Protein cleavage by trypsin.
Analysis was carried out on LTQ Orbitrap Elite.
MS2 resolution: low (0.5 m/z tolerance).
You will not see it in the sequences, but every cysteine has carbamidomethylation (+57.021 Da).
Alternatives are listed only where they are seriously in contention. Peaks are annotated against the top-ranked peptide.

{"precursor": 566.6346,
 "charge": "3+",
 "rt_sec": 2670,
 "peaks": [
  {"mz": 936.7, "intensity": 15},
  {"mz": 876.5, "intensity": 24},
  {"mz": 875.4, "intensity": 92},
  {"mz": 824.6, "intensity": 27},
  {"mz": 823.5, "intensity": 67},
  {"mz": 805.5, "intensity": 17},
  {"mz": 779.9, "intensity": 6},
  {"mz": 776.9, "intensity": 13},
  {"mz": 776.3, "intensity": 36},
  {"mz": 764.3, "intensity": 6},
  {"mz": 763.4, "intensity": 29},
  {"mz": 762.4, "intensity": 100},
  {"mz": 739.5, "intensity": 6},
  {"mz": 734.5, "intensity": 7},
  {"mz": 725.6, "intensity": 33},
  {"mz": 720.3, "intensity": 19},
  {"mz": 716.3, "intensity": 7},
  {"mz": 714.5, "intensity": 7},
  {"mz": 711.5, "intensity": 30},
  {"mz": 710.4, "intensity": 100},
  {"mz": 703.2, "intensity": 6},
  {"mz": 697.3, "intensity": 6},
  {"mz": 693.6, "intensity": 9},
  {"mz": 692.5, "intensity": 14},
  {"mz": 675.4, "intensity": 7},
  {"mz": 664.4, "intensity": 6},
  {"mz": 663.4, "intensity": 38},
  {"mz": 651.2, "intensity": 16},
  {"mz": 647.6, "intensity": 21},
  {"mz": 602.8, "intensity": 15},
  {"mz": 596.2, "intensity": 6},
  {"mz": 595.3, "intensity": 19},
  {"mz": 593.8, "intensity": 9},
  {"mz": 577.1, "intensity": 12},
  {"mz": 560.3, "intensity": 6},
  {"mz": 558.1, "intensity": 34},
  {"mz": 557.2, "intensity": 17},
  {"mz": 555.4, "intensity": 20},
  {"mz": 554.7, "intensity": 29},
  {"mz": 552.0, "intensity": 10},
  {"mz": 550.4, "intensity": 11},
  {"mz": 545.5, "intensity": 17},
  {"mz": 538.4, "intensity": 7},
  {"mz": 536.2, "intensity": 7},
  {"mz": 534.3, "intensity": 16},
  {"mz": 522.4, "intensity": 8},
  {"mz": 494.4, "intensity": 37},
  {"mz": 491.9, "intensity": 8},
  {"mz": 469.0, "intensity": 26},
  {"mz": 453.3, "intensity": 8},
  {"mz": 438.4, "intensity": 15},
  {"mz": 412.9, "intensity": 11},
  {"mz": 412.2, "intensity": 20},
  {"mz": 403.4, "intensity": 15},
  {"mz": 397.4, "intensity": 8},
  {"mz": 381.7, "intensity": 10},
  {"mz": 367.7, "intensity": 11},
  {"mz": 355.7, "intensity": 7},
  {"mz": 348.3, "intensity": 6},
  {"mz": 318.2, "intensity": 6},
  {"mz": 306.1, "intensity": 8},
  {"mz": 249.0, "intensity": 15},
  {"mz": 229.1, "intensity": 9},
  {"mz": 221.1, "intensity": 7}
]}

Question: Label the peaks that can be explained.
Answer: 710.4 (y6); 762.4 (b7); 875.4 (b8); 823.5 (y7); 663.4 (b6); 494.4 (y4); 776.3 (b14 2+); 725.6 (y13 2+); 711.5 (y6 13C); 763.4 (b7 13C); 824.6 (y7 13C); 469.0 (y8 2+); 876.5 (b8 13C); 647.6 (y11 2+); 412.2 (y7 2+); 595.3 (y5); 805.5 (y7-H2O); 534.3 (b5); 249.0 (b2); 936.7 (y8); 403.4 (y7-H2O 2+); 602.8 (b11 2+); 438.4 (b8 2+); 381.7 (b7 2+); 593.8 (b11-H2O 2+); 306.1 (b3); 397.4 (y3); 355.7 (y6 2+); 221.1 (a2); 596.2 (y5 13C); 664.4 (b6 13C)

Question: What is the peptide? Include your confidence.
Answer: [Gln->pyro-Glu]-QHGVEEVLLDTPHLK
How sure: secure, 99%

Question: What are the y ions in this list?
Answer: y3, y4, y5, y6, y7, y8, y11 and y13.

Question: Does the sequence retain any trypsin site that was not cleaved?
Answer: There are none.

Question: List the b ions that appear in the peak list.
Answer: b2, b3, b5, b6, b7, b8, b11 and b14.

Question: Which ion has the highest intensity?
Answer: The ion y6 accounts for m/z 710.4: the last 6 residues (DTPHLK), charge 1+.